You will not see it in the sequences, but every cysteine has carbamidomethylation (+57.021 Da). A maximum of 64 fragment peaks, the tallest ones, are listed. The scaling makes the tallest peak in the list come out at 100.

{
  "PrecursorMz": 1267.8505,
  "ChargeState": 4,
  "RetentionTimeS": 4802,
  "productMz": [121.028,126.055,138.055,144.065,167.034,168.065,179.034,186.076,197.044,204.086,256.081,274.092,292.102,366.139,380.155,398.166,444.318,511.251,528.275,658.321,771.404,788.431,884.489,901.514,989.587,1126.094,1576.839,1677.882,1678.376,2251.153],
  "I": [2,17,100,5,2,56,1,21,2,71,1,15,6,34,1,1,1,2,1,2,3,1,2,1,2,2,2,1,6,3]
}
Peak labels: nothing assigned
Candidate sequences: not identified
Measured neutral mass: 5067.373 Da

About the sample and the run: Proteins were cut into peptides with trypsin. Spectra were acquired on Q Exactive.